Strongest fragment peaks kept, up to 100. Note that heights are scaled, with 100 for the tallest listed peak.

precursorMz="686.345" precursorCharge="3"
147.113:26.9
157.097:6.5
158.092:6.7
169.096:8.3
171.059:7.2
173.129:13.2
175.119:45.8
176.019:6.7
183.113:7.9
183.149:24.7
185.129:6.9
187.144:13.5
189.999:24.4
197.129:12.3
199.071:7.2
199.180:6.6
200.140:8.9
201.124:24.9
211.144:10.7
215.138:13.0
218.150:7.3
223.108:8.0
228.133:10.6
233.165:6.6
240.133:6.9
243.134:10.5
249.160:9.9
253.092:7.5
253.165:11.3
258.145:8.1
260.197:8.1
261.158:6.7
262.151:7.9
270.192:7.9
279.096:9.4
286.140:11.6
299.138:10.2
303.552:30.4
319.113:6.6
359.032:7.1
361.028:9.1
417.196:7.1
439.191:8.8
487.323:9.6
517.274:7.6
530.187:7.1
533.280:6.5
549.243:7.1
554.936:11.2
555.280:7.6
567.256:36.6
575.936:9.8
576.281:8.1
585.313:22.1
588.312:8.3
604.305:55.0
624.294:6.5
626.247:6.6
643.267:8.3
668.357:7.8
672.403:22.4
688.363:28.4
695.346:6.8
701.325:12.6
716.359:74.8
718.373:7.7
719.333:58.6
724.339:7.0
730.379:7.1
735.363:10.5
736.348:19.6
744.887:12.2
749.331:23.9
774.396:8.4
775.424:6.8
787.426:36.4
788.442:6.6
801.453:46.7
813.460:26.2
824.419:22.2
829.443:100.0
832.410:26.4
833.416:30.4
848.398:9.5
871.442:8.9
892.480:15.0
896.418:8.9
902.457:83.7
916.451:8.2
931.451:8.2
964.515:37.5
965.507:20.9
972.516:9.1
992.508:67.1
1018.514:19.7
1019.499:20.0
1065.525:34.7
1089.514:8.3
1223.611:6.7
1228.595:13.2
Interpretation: LRPMSMLYYDDGQNIIK
Match probability: 99%
Calculated monoisotopic mass: 2056.0122 Da | Intensity explained: 40% | Backbone bonds with an ion: 12 of 16 | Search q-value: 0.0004 | Source protein: Inhibin beta A chain (INHBA, P08476) | Protein positions: 396-412 | Species: Homo sapiens | Order taken from the database: L1-R2, P3-S5, G12-Q13
Fragment annotation: 147.113 [y1], 175.119 [b3-H2O++], 187.144 [y3++], 253.165 [b2-NH3], 260.197 [y2], 270.192 [b2], 487.323 [y4], 585.313 [b5], 672.403 [y6], 688.363 [a6], 716.359 [b6], 787.426 [y7], 801.453 [a7], 829.443 [b7], 902.457 [y8], 964.515 [a8], 992.508 [b8], 1065.525 [y9], 1228.595 [y10]

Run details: The sample was obtained from Homo sapiens. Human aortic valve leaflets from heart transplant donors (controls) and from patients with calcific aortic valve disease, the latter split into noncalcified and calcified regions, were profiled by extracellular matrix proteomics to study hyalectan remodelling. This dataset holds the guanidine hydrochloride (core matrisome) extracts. Conditions of this sample: material: aortic valve leaflet; extract: 4 M guanidine hydrochloride extract (core matrisome), deglycosylated. The proteins were cleaved with trypsin. Which instrument and fragmentation? Q Exactive HF and HCD.